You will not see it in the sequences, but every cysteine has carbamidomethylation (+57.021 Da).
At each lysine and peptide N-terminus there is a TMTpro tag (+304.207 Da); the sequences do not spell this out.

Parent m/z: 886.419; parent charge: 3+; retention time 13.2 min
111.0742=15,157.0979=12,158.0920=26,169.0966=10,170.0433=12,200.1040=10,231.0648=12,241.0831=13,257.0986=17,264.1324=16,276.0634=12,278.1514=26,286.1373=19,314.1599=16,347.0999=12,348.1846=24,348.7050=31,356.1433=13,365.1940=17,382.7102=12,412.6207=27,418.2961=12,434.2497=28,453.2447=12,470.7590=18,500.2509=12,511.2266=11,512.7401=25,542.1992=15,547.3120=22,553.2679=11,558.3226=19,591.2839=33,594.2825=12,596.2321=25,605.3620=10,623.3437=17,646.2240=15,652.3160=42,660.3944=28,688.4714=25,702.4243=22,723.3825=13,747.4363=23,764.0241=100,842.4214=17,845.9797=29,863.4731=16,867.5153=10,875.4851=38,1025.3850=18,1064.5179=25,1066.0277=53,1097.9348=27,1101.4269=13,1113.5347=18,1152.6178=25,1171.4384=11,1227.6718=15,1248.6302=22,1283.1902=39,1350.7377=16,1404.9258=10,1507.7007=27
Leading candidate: NQISQLQEQLMMLCADCDR [highly likely]
Modifications: only the fixed ones; Molecular formula: C101[13C]7H182N30[15N]2O37S4; Theoretical neutral mass: 2656.2402 Da; Matched intensity: 12%; Cleavages seen: 5 of 18; Protein: Ninein (NIN, Q8N4C6); Protein's organism: Homo sapiens; Neutral mass: 2656.235 Da
Matched peaks:
158.09  y1-NH3
547.31  b2
660.39  b3
747.44  b4
875.49  b5
1171.44  y9
1227.67  b8-H2O

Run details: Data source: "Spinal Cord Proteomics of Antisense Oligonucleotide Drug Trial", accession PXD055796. In terms of species, the sample is from Homo sapiens. Recorded for this sample: run type: fraction series; material: spinal cord tissue; extract: high-pH reversed-phase peptide fraction; fraction: 86. Protein cleavage by trypsin. Mass spectrometer Orbitrap Astral, fragmentation HCD.